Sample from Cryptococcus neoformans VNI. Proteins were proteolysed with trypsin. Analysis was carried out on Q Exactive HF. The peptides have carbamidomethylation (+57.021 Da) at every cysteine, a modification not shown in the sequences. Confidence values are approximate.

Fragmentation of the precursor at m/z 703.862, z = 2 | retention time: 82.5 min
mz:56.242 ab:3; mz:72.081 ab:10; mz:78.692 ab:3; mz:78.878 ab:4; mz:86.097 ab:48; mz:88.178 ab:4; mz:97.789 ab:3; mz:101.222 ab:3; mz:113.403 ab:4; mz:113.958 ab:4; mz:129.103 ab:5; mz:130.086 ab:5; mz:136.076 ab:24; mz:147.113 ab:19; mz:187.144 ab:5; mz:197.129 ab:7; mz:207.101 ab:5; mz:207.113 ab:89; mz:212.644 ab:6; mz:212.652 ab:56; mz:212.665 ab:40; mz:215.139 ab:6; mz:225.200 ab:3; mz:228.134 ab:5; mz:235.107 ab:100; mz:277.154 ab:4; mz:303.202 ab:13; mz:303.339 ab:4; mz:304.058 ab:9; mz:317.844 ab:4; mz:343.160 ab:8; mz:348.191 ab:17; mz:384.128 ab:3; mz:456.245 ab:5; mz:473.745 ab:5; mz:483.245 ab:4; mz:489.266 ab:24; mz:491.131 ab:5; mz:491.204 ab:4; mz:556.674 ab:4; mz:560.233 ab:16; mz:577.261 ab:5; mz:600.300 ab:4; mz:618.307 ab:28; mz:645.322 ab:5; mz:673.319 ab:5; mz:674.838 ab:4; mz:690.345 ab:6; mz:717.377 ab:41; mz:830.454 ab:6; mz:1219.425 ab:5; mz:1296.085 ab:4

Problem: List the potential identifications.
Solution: AYLDNLVEGEGVK (99%)

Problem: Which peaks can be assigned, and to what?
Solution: 72.081 -> Imm-V, 86.097 -> Imm-L/I, 129.103 -> y1-H2O, 130.086 -> y1-NH3, 136.076 -> Imm-Y, 147.113 -> y1, 207.113 -> a2, 228.134 -> NL internal, 235.107 -> b2, 277.154 -> YL internal, 303.202 -> y3, 343.160 -> LDN internal, 348.191 -> b3, 456.245 -> LDNL internal, 489.266 -> y5, 560.233 -> b5-NH3, 577.261 -> b5, 600.300 -> y6-H2O, 618.307 -> y6, 673.319 -> b6-NH3, 690.345 -> b6, 717.377 -> y7, 830.454 -> y8

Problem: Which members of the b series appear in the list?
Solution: b2, b3, b5 and b6.

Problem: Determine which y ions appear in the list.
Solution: y1, y3, y5, y6, y7 and y8.

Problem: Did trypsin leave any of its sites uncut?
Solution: No missed cleavages.